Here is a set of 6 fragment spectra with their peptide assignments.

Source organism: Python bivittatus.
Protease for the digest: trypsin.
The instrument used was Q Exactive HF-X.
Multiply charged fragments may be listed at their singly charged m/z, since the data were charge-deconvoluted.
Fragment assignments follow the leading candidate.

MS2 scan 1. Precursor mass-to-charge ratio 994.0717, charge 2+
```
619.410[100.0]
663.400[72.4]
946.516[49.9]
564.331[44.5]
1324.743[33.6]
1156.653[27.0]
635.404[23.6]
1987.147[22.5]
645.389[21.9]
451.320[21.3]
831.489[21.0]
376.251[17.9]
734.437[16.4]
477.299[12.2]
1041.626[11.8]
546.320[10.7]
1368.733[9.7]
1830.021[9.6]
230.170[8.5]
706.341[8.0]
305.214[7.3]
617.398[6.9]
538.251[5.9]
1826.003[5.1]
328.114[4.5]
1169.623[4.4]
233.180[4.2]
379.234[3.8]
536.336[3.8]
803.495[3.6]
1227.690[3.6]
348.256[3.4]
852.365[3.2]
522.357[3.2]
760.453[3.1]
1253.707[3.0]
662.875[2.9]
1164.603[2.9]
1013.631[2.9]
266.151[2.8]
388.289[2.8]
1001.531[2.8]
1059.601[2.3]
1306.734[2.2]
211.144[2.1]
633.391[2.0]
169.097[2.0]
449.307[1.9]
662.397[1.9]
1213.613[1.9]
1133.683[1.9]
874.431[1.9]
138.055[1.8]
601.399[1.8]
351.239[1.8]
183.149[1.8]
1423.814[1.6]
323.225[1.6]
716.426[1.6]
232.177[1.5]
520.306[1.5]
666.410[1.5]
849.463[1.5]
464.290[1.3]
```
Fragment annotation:
451.320: y1
522.357: y2
619.410: y3
734.437: y4
849.463: y5
946.516: y6
1059.601: y7
1156.653: y8
1227.690: y9
1324.743: y10
662.875: y10++
1423.814: y11
376.251: b1
477.299: b2
564.331: b3
663.400: b4
760.453: b5
831.489: b6
1041.626: b8
1253.707: b10
1368.733: b11
601.399: y3-H2O
716.426: y4-H2O
1306.734: y10-H2O
546.320: b3-H2O
645.389: b4-H2O
348.256: a1
449.307: a2
536.336: a3
635.404: a4
803.495: a6
1013.631: a8
1987.147: prec
169.097: int PA
183.149: int PL-CO
211.144: int PL
266.151: int PAP
328.114: int PDD
379.234: int PAPL
538.251: int PLPDD
305.214: intact tag
Top hit: [TMTpro]-ATSVPAPLPDDPAK[TMTpro]
Probability correct: 99%
Calculated mass: 1986.1283 Da | Precursor mass error: +0.3 ppm | Cleavages seen: 13 of 13 | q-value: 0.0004 | Source protein: Dynactin subunit 4 (DCTN4, A0A9F2N717) | Residues: 115-128 | Order not shown by the fragments: none

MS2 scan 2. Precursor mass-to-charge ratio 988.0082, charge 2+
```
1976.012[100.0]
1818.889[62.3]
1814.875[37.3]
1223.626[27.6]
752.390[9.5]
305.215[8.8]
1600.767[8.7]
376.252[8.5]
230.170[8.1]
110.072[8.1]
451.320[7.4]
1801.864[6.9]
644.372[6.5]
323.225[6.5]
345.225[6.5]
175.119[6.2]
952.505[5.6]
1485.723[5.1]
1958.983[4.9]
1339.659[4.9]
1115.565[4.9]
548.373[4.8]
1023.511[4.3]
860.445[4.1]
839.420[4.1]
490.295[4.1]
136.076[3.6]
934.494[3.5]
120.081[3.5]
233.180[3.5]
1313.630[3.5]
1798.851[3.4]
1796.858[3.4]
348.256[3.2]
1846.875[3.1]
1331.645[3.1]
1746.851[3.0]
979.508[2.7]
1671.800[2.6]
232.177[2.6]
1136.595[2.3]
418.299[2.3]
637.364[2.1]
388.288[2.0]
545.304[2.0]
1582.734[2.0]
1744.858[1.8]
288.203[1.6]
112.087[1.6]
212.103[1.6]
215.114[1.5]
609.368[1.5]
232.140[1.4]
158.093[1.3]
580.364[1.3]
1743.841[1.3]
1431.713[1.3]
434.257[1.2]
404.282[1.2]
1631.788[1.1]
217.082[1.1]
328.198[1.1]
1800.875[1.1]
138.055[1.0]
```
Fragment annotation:
175.119: y1
232.140: y2
345.225: y3
545.304: y5
644.372: y6
860.445: y8
1023.511: y9
1136.595: y10
1223.626: y11
1485.723: y13
376.252: b1
490.295: b2
637.364: b3
752.390: b4
839.420: b5
952.505: b6
1115.565: b7
1331.645: b9
158.093: y1-NH3
215.114: y2-NH3
328.198: y3-NH3
1582.734: y14-NH3
934.494: b6-H2O
1313.630: b9-H2O
348.256: a1
609.368: a3
112.087: immonium R-NH3
120.081: immonium F
136.076: immonium Y
305.215: intact tag
Top hit: [TMTpro]-ANFDSLYSEVAELGR
Probability correct: 99%
Calculated mass: 1974.0019 Da | Precursor mass error: -0.0 ppm | Cleavages seen: 12 of 14 | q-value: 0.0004 | Source protein: non-specific serine/threonine protein kinase (TRIO, A0A9F2Q2N4) | Residues: 2764-2778 | Order not shown by the fragments: S8-E9, A11-E12

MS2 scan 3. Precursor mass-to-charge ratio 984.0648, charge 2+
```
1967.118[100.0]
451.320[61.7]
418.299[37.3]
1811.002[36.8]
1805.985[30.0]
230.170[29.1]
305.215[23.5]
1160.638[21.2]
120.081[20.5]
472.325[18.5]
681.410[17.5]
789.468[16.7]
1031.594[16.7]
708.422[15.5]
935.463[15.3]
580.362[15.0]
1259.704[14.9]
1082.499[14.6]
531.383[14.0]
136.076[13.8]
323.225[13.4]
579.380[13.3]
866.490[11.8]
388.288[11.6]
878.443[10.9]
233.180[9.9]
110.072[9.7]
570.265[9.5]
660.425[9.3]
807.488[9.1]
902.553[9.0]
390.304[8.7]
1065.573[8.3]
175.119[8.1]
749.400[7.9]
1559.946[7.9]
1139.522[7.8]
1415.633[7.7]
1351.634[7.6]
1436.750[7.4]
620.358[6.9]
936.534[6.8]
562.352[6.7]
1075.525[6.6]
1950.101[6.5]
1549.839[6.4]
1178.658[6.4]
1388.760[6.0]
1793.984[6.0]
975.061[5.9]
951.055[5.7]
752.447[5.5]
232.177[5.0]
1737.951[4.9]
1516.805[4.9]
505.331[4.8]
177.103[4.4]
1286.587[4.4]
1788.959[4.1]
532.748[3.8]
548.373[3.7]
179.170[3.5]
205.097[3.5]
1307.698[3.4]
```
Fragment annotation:
451.320: y1
579.380: y2
708.422: y3
807.488: y4
936.534: y5
1065.573: y6
1178.658: y7
1307.698: y8
1436.750: y9
1549.839: y10
418.299: b1
531.383: b2
660.425: b3
789.468: b4
902.553: b5
1031.594: b6
1160.638: b7
1259.704: b8
1388.760: b9
1516.805: b10
562.352: y2-NH3
390.304: a1
975.061: prec-H2O++
1967.118: prec
305.215: intact tag
Top hit: [TMTpro]-LIEELEEVEQK[TMTpro]
Probability correct: 99%
Calculated mass: 1966.1120 Da | Precursor mass error: +1.6 ppm | Cleavages seen: 10 of 10 | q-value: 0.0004 | Source protein: Beclin-1 (BECN1, A0A9F2R7X5) | Residues: 192-202 | Order not shown by the fragments: none

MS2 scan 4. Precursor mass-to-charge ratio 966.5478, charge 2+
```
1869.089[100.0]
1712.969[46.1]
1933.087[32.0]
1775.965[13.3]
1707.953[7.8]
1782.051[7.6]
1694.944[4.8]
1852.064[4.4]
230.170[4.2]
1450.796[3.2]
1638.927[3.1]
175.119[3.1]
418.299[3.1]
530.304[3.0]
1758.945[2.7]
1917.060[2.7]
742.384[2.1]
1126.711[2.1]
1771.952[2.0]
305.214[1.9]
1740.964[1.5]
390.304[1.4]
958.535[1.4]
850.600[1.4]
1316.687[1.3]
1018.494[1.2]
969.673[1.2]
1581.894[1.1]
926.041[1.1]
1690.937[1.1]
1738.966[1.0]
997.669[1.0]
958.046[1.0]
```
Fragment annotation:
175.119: y1
530.304: y4
418.299: b1
850.600: b2
997.669: b3
1126.711: b4
742.384: y6-CH4SO
1018.494: y8-CH4SO
1450.796: y9-CH4SO
390.304: a1
969.673: a3
305.214: intact tag
Top hit: [TMTpro]-IK[TMTpro]FEM[Oxidation]EQNLR
Probability correct: 90%
Calculated mass: 1931.0796 Da | Precursor mass error: +0.8 ppm | Cleavages seen: 6 of 9 | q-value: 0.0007 | Source protein: Keratin, type I cytoskeletal 9 (KRT9, P35527) | Residues: 241-250 | Order not shown by the fragments: M5-E6, Q7-L9

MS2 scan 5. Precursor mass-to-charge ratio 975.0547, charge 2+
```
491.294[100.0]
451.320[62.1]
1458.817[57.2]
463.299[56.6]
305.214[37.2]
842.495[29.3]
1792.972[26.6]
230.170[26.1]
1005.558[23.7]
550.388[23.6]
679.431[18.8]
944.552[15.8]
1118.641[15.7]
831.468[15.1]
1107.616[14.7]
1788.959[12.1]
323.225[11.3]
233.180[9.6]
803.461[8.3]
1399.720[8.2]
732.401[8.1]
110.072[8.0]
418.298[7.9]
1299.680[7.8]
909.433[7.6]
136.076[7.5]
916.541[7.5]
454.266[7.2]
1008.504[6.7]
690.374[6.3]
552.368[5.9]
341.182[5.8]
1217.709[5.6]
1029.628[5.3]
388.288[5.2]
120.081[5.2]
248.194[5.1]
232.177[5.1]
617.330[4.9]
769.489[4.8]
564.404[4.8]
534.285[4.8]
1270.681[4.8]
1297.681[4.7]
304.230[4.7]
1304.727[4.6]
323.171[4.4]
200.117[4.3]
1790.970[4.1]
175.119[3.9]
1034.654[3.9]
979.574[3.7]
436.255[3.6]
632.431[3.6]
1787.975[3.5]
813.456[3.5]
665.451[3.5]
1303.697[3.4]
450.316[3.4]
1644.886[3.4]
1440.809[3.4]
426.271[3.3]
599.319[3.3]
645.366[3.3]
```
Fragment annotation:
451.320: y1
550.388: y2
679.431: y3
842.495: y4
1005.558: y5
1118.641: y6
1217.709: y7
1458.817: y10
491.294: b1
645.366: b3
732.401: b4
831.468: b5
944.552: b6
1107.616: b7
1270.681: b8
1399.720: b9
1440.809: y10-H2O
813.456: b5-H2O
463.299: a1
341.182: int PGSV
454.266: int PGSVL
617.330: int PGSVLY
136.076: immonium Y
305.214: intact tag
Top hit: [TMTpro]-WPGSVLYYEVK[TMTpro]
Probability correct: 99%
Calculated mass: 1948.0955 Da | Precursor mass error: -0.4 ppm | Cleavages seen: 9 of 10 | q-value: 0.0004 | Source protein: Delta(14)-sterol reductase LBR (LBR, A0A9F2WCL2) | Residues: 16-26 | Order not shown by the fragments: P2-G3

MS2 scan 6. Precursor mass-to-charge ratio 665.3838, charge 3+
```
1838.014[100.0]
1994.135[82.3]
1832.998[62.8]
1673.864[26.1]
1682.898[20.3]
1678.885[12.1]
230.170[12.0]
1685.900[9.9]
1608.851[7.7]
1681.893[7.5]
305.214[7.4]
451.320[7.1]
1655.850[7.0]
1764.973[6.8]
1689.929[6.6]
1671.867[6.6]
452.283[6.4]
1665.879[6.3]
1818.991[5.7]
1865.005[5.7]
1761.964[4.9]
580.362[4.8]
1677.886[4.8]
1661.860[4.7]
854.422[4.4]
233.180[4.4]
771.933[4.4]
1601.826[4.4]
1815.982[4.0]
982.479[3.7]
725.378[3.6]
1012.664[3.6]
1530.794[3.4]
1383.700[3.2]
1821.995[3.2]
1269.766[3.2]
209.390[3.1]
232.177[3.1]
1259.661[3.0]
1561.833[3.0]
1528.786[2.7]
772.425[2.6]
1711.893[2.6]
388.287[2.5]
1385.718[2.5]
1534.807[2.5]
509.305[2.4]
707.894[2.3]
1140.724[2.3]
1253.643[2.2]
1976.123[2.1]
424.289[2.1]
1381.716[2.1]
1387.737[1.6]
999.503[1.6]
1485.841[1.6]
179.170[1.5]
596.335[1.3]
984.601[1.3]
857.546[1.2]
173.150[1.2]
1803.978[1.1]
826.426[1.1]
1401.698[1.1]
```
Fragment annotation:
451.320: y1
580.362: y2
1012.664: y3
1140.724: y4
1269.766: y5
1485.841: y7
771.933: y8++
452.283: b1
509.305: b2
596.335: b3
725.378: b4
854.422: b5
982.479: b6
707.894: b7++
424.289: a1
826.426: a5
1994.135: prec
305.214: intact tag
Top hit: [TMTpro]-FGSEEQK[TMTpro]EK[TMTpro]
Probability correct: 90%
Calculated mass: 1993.1302 Da | Precursor mass error: -0.3 ppm | Cleavages seen: 8 of 8 | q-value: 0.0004 | Source protein: Short-chain specific acyl-CoA dehydrogenase, mitochondrial (ACADS, A0A9F5IRZ8) | Residues: 96-104 | Order not shown by the fragments: none